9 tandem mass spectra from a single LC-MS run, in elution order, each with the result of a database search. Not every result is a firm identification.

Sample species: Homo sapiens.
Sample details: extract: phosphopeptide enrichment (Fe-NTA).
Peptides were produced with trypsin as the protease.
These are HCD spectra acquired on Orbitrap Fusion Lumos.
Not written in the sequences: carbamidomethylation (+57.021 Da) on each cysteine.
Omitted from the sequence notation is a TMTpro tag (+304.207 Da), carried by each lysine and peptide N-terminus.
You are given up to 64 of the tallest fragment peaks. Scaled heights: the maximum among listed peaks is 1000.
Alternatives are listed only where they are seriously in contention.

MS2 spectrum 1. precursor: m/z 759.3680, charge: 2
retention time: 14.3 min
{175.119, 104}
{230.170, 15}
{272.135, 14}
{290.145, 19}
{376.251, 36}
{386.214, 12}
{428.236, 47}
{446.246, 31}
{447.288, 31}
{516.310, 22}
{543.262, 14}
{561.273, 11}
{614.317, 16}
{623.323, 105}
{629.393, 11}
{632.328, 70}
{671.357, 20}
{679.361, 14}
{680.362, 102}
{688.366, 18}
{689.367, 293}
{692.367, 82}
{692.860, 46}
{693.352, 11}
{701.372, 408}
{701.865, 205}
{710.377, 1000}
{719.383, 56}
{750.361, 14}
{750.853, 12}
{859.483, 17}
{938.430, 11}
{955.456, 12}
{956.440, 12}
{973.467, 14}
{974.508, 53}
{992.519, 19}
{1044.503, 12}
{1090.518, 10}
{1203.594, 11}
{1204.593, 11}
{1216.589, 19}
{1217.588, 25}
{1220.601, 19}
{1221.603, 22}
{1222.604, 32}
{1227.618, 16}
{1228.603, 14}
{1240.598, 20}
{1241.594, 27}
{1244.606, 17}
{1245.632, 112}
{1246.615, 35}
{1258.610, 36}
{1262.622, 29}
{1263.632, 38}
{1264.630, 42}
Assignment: AAS(ph)LTEDRDR
Est. probability: 90%
Next best: AASLT(ph)EDRDR 10%
The peaks do not settle the modification site.
Calculated mass: 1516.7207 Da
Matched intensity: 48%
Protein's organism: Homo sapiens
Order not shown by the fragments: S3-E6
Matched peaks, assuming the first: 710.377 = precursor-98^2, 1245.632 = b9-98, 623.323 = b9-98^2, 175.119 = y1, 974.508 = b7-98, 428.236 = y3-18, 376.251 = b1, 446.246 = y3, 447.288 = b2, 516.310 = b3-98, 290.145 = y2, 859.483 = b6-98, 973.467 = y8-98, 272.135 = y2-18, 750.361 = precursor-18^2, 543.262 = y4-18, 750.853 = precursor-17^2, 1044.503 = y9-98, 629.393 = b4-98, 561.273 = y4

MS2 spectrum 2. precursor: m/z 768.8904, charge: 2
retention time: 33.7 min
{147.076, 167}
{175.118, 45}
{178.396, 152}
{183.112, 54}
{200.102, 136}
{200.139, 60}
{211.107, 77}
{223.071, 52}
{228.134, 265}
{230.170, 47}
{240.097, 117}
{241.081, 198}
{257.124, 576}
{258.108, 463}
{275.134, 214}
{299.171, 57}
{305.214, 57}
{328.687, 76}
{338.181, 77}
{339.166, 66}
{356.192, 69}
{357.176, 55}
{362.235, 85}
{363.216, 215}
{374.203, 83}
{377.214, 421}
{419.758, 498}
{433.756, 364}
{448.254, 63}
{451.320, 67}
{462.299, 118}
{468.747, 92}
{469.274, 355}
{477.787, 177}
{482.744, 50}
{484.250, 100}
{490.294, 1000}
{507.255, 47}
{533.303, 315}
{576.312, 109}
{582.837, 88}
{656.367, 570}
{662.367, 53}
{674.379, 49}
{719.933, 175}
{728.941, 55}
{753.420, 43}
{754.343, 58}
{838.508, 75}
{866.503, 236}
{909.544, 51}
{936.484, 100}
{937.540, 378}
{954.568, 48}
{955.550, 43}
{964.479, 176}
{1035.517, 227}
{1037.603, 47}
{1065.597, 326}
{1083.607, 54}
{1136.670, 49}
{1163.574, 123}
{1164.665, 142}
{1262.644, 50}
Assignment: GQPS(ph)PLAQVQQ
Est. probability: 99%
Next best: n/a
Calculated mass: 1535.7670 Da
Matched intensity: 57%
Order not shown by the fragments: P3-S4, P5-L6
Matched peaks: 490.294 = b2, 257.124 = y2-18, 656.367 = b4-98, 258.108 = y2-17, 937.540 = b7-98, 1065.597 = b8-98, 228.134 = int QV, 866.503 = b6-98, 1035.517 = b7, 275.134 = y2, 964.479 = b6, 147.076 = y1, 1164.665 = b9-98, 200.102 = int AQ, 1163.574 = b8, 462.299 = a2, 484.250 = y4-18, 936.484 = a6, 362.235 = b1, 374.203 = y3, 356.192 = y3-18, 200.139 = int QV-28, 754.343 = b4, 299.171 = int AQV, 305.214 = cleaved tag, 357.176 = y3-17, 1262.644 = b9, 753.420 = b5-98

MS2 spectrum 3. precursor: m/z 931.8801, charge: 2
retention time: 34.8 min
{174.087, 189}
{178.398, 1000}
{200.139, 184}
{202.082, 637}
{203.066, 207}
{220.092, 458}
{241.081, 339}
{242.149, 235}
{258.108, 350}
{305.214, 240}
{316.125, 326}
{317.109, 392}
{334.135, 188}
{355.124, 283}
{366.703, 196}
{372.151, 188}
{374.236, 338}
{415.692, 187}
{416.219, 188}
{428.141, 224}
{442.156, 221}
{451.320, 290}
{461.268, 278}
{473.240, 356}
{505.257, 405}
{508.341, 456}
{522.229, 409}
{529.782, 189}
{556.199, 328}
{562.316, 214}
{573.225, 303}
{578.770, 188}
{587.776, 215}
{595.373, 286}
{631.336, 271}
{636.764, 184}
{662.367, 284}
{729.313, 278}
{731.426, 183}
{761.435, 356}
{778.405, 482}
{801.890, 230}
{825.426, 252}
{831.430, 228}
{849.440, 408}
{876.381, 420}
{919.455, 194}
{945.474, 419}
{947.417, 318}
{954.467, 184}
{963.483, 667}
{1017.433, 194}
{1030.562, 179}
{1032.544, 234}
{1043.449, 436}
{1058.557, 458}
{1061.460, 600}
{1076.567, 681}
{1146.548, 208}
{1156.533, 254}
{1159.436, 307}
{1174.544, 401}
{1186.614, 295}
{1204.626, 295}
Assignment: S(ph)STS(ph)FANIQENSN
Est. probability: 60%
Next best: SS(ph)TS(ph)FANIQENSN 30%; SST(ph)S(ph)FANIQENSN 5%
The peaks do not settle the modification site.
Protein's organism: Homo sapiens
Matched peaks, assuming the first: 202.082 = y2-18, 1061.460 = b7-98, 220.092 = y2, 876.381 = b5-98, 1174.544 = b8-98, 317.109 = y3-17, 316.125 = y3-18, 947.417 = b6-98, 1159.436 = b7, 573.225 = y5-18, 729.313 = b4-98, 461.268 = b2-98, 305.214 = cleaved tag, 562.316 = b3-98, 203.066 = y2-17, 372.151 = int QEN, 334.135 = y3

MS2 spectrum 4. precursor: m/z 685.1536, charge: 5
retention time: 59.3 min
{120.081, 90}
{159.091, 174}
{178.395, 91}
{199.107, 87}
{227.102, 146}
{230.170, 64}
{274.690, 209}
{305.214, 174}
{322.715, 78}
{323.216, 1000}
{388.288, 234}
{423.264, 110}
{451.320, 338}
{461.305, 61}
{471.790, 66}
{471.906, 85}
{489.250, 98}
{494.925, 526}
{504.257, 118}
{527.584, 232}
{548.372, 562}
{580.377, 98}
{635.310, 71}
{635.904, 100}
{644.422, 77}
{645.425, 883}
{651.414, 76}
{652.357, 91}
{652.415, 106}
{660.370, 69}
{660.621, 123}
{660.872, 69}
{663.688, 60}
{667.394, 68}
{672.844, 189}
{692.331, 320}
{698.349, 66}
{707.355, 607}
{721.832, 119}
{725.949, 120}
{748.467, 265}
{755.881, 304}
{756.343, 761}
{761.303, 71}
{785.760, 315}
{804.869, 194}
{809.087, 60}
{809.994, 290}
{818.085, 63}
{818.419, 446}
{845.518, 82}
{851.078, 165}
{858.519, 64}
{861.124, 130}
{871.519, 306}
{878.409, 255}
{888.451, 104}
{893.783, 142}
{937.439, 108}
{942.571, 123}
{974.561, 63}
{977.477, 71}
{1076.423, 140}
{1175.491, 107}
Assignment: AASS(ph)DQLRDNS(ph)PPPAFKPEPPK
Est. probability: 50%
Next best: AAS(ph)SDQLRDNS(ph)PPPAFKPEPPK 40%
The peaks do not settle the modification site.
Protein's organism: Homo sapiens
Matched peaks, assuming the first: 323.216 = y3^2, 645.425 = y3, 756.343 = b11-98^2, 548.372 = y2, 451.320 = y1, 871.519 = y5, 809.994 = y9^2, 748.467 = int PAFK, 274.690 = y2^2, 804.869 = b12-98^2, 672.844 = b10-98^2, 305.214 = cleaved tag, 851.078 = b17^3, 227.102 = int PE, 942.571 = int PPPAFK, 725.949 = y7^2, 721.832 = b10^2, 937.439 = b15-98^2, 652.415 = y6^2, 580.377 = int FK, 120.081 = imm. F, 199.107 = int PE-28, 845.518 = int PPAFK, 651.414 = int AFK, 858.519 = y10^2, 974.561 = int PAFKPE

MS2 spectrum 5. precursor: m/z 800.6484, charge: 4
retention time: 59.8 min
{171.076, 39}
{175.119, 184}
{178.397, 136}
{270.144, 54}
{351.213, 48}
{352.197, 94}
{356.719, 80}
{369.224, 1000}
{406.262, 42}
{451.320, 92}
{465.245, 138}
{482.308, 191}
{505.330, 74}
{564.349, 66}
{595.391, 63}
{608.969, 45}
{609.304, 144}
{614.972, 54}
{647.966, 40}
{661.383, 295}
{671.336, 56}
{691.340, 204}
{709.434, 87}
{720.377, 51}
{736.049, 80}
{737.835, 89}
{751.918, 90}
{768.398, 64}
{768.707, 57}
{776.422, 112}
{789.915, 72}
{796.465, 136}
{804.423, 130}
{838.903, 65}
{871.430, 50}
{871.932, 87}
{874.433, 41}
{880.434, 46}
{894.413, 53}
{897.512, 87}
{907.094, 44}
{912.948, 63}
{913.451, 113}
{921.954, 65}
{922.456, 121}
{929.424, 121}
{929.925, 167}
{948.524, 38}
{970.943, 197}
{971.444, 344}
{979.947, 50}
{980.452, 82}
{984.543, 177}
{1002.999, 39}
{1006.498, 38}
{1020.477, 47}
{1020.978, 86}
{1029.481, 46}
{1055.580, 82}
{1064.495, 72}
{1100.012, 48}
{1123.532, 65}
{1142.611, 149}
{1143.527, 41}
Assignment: TVSS(ph)PPTS(ph)PRPGSAATVSASTSNIIPPR
Est. probability: 65%
Next best: TVS(ph)SPPTS(ph)PRPGSAATVSASTSNIIPPR 20%; TVSS(ph)PPT(ph)SPRPGSAATVSASTSNIIPPR 5%
The peaks do not settle the modification site.
Protein's organism: Homo sapiens
Matched peaks, assuming the first: 369.224 = y3, 971.444 = b16-17^2, 661.383 = b4-98, 970.943 = b16-18^2, 482.308 = y4, 175.119 = y1, 984.543 = y9, 929.925 = b15^2 iso1, 1142.611 = y11, 796.465 = y7, 929.424 = b15^2, 352.197 = y3-17, 737.835 = b10^2, 709.434 = y6, 897.512 = y8, 1020.978 = b17-17^2, 980.452 = b16^2 iso1, 1055.580 = y10, 505.330 = b2, 1123.532 = b8-98, 595.391 = y5, 979.947 = b16^2, 351.213 = y3-18, 1100.012 = b19-17^2, 1020.477 = b17-18^2, 1029.481 = b17^2, 880.434 = b15-98^2, 406.262 = b1, 1143.527 = b20-17^2

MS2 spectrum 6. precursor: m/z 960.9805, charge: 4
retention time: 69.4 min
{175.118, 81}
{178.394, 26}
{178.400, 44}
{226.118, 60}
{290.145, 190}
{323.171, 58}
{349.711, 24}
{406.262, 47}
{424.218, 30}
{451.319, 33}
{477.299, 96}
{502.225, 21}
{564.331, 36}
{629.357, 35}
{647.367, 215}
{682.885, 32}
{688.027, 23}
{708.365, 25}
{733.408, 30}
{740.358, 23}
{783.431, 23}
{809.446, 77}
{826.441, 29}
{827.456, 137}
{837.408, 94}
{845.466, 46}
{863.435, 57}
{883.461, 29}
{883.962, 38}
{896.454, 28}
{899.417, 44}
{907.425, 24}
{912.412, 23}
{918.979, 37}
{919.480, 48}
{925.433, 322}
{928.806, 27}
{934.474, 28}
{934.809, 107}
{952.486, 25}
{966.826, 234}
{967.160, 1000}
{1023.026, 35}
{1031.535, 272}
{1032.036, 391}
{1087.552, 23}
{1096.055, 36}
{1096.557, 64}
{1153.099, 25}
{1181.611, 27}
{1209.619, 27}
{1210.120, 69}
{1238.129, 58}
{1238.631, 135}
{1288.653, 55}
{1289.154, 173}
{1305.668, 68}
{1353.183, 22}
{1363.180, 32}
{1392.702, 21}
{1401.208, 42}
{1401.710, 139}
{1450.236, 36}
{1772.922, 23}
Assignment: TAST(ph)PTPPQTGGGLEPQANGETPQVAVIVRPDDR
Est. probability: 95%
Next best: n/a
Calculated mass: 3839.9016 Da
Matched intensity: 54%
Protein's organism: Homo sapiens
Order not shown by the fragments: T4-T6, P8-Q9, G12-L14, P16-Q17, G20-E21, P23-R30, P31-D32
Matched peaks: 1032.036 = y19^2 iso1, 925.433 = b6-18, 1031.535 = y19^2, 966.826 = y28^3, 647.367 = b4-98, 290.145 = y2, 1238.631 = y24^2 iso1, 477.299 = b2, 175.118 = y1, 1210.120 = y23^2 iso1, 1096.557 = y20^2 iso1, 1238.129 = y24^2, 323.171 = int PPQ, 1288.653 = y25^2, 919.480 = y17^2 iso1, 406.262 = b1, 845.466 = b6-98, 1401.208 = y27^2, 883.962 = y16^2 iso1, 918.979 = y17^2, 1096.055 = y20^2, 564.331 = b3, 1023.026 = y19-17^2, 682.885 = y12^2, 424.218 = int TPPQ, 733.408 = y13^2, 826.441 = y15^2, 883.461 = y16^2, 934.474 = y27^3, 1209.619 = y23^2, 1087.552 = y20-17^2, 688.027 = y19^3, 1392.702 = y27-17^2, 502.225 = y4

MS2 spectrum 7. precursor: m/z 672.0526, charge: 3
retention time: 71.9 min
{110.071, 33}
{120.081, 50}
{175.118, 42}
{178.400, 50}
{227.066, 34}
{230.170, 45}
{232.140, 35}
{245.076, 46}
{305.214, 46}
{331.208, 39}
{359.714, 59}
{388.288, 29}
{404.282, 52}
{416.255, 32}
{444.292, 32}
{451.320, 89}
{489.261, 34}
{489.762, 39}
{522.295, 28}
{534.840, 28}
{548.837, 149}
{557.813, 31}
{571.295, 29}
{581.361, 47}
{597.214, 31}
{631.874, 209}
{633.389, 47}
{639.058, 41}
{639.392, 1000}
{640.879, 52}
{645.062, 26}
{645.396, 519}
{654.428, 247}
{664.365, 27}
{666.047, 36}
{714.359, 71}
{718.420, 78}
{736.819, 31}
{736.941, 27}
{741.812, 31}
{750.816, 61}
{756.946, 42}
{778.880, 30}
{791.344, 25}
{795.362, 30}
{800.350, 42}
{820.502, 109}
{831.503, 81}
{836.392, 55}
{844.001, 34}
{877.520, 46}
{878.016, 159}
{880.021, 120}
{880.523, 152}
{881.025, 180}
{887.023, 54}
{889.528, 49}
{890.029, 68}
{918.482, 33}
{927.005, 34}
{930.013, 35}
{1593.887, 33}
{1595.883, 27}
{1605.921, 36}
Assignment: VMEKPS(ph)PLLVGR
Est. probability: 99%
Next best: n/a
Calculated mass: 2013.1343 Da
Matched intensity: 42%
Order not shown by the fragments: M2-E3, P5-S6, P7-L8
Matched peaks: 639.392 = precursor-98^3, 654.428 = y6, 631.874 = b6-98^2, 548.837 = b4^2, 820.502 = y8-98, 404.282 = b1, 305.214 = cleaved tag, 175.118 = y1, 756.946 = y11-98^2, 331.208 = y3, 666.047 = precursor-18^3, 232.140 = y2, 918.482 = y8, 444.292 = y4, 736.941 = b8-98^2, 664.365 = b3

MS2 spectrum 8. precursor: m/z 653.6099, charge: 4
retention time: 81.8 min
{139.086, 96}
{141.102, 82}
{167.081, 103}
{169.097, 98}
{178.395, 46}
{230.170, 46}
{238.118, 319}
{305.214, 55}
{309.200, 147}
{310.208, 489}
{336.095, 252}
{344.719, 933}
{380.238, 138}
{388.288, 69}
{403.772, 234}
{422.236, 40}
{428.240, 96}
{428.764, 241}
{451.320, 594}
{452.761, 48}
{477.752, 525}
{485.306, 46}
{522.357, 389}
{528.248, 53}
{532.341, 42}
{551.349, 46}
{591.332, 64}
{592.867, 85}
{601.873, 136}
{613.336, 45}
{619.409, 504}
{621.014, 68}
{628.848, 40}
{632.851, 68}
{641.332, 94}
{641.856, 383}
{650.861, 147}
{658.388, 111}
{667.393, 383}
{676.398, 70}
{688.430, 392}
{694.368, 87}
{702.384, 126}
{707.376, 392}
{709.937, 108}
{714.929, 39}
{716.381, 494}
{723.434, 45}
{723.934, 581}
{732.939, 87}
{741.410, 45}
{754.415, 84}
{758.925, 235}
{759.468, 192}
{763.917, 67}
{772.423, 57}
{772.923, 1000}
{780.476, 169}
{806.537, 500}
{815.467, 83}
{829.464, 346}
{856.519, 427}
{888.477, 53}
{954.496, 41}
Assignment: KS(ph)PPTTMLLPAS(ph)PAK
Est. probability: 99%
Next best: n/a
Calculated mass: 2610.4079 Da
Matched intensity: 81%
Protein's organism: Homo sapiens
Order not shown by the fragments: K1-S2, P3-T6, P10-S12
Matched peaks: 772.923 = b8^2, 344.719 = y4-98^2, 451.320 = y1, 723.934 = b8-98^2, 477.752 = y6^2, 619.409 = y3, 806.537 = b2-98, 716.381 = b7^2, 310.208 = y3^2, 856.519 = y6-98, 707.376 = b7-18^2, 688.430 = y4-98, 522.357 = y2, 667.393 = b7-98^2, 641.856 = b6-18^2, 829.464 = b9^2, 336.095 = int PAS(ph), 428.764 = y6-98^2, 403.772 = b2-98^2, 759.468 = y5-98, 780.476 = b9-98^2, 650.861 = b6^2, 380.238 = y5-98^2, 601.873 = b6-98^2, 169.097 = int PA, 641.332 = int PPTTML, 141.102 = int PA-28, 763.917 = b8-18^2, 591.332 = b5-18^2, 305.214 = cleaved tag, 528.248 = int PPTTM, 452.761 = b2^2, 551.349 = b5-98^2, 485.306 = y7-98^2, 954.496 = y6

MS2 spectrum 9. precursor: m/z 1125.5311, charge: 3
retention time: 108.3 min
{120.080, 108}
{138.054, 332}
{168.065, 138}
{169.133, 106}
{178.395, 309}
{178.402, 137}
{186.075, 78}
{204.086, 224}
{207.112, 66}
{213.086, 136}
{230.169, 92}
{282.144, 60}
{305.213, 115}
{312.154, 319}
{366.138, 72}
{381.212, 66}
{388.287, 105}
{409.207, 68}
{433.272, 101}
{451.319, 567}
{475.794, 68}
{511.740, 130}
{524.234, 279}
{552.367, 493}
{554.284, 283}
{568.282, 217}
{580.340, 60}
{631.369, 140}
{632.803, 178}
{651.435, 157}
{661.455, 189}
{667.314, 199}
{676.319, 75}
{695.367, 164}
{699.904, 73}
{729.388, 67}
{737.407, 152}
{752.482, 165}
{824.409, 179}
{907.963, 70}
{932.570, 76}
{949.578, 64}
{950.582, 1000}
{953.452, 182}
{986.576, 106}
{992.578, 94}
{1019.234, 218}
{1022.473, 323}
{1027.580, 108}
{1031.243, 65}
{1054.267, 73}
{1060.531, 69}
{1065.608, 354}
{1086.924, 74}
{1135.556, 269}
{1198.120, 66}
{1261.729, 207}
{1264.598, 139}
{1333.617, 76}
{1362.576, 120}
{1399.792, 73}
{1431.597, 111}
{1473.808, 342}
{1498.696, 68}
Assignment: QFDEES(ph)LESFSSMPDPVDPTTVTK
Est. probability: 99%
Next best: n/a
Calculated mass: 3373.5810 Da
Matched intensity: 60%
Protein's organism: Homo sapiens
Order not shown by the fragments: S6-E8, S9-M13, P14-D15, P16-V17, P19-T20
Matched peaks: 950.582 = y6, 451.319 = y1, 552.367 = y2, 1065.608 = y7, 1473.808 = y11, 1022.473 = b6-98, 312.154 = int DPV, 524.234 = int PDPVD, 1135.556 = b7-98, 1261.729 = y9, 953.452 = b5, 824.409 = b4, 752.482 = y4, 695.367 = b3, 651.435 = y3, 737.407 = y11^2, 631.369 = y9^2, 1264.598 = b8-98, 213.086 = int PD, 1362.576 = b8, 305.213 = cleaved tag, 1431.597 = b9-18, 120.080 = imm. F, 433.272 = b1, 932.570 = y6-18, 409.207 = int PDPV, 1498.696 = b10-98, 475.794 = y6^2, 580.340 = b2